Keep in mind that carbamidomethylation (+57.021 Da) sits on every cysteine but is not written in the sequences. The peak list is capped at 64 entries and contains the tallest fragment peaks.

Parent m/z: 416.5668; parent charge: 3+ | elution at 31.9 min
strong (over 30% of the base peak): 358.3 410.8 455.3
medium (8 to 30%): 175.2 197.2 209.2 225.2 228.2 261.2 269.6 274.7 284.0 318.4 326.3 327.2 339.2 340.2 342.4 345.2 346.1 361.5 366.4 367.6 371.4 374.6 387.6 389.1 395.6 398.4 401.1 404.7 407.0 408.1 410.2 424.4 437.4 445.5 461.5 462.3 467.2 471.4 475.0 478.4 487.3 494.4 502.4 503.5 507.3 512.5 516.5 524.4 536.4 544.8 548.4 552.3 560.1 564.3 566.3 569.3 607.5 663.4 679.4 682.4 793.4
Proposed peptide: SHNKVLNPPGGK
Probability: 0.99
Modified residues: none
Chemical formula: C54H90N18O16
Calculated monoisotopic mass: 1246.6782 Da
Error: +0.3 ppm
Share of listed intensity explained: 36%
Bond coverage: 8 of 11
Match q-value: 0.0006
Protein match: Jupiter microtubule associated homolog 2 (JPT2, A0A6J0VB82)
Organism: Pogona vitticeps
Observed mass: 1246.679 Da
Interpreted peaks:
  261.2 y3
  358.3 y4
  455.3 y5
  569.3 y6
  682.4 y7
  512.5 y10^2
  225.2 b2
  339.2 b3
  467.2 b4
  566.3 b5
  679.4 b6
  793.4 b7
  494.4 b9^2
  197.2 a2
  340.2 b6^2 or y4-18
  410.8 precursor-18^3

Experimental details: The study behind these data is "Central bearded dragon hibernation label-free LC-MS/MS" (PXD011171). This one is from Pogona vitticeps. The protease here was trypsin. Instrument: Orbitrap Fusion Lumos. The fragment scans are low resolution (about ±0.5 m/z).